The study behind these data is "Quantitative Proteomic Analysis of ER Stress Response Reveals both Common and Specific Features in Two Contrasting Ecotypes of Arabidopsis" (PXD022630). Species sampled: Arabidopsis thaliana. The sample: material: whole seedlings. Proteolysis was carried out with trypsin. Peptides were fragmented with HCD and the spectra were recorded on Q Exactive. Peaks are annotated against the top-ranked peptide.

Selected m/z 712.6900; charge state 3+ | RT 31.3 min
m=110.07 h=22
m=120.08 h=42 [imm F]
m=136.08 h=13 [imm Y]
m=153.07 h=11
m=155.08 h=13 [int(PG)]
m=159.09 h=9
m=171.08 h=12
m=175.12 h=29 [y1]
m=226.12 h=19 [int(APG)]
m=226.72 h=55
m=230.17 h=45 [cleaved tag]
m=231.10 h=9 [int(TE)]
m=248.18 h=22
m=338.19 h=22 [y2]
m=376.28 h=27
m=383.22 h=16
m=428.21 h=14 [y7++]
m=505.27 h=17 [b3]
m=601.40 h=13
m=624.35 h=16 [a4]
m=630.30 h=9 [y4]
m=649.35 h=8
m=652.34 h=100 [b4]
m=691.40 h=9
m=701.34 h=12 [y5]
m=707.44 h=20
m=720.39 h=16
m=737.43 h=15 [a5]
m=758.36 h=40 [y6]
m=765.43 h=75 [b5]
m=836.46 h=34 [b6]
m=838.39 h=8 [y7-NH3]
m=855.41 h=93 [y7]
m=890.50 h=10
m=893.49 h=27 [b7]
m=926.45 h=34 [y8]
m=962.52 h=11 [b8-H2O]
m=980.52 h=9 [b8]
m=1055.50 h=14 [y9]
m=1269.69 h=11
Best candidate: [TMT6plex]-MGSFLAGSTEAPGAYEYR, probability 99%
Calculated mass: 2135.0196 Da; Precursor mass error: +13.3 ppm; Share of listed intensity explained: 73%; Bond coverage: 14 of 17; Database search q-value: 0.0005; Peptide ends: one end was not made by the enzyme; Order not fixed by the main ion series: M1-S3, Y15-E16